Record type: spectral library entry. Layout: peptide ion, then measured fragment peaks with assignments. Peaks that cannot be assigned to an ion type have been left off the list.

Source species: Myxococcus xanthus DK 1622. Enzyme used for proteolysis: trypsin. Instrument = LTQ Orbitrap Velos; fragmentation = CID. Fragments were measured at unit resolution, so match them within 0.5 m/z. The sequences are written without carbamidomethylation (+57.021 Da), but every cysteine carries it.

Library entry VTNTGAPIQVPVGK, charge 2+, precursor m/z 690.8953
m/z 837.5 I 100 y8
m/z 400.2 I 65 y4
m/z 838.5 I 36 y8 isotope
m/z 981.5 I 32 b10
m/z 526.3 I 29 b6-H2O
m/z 965.6 I 26 y10
m/z 544.2 I 24 b6
m/z 964.5 I 20 b10-NH3
m/z 963.5 I 17 b10-H2O
m/z 499.3 I 16 y5
m/z 982.7 I 15 b10 isotope
m/z 908.6 I 13 y9
m/z 401.2 I 12 y4 isotope
m/z 966.6 I 12 y10 isotope
m/z 627.4 I 9 y6
m/z 909.5 I 9 y9 isotope
m/z 1066.6 I 9 y11
m/z 590.8 I 8 y12²⁺
m/z 416.2 I 7 b4
m/z 545.3 I 6 b6 isotope
How sure: 99%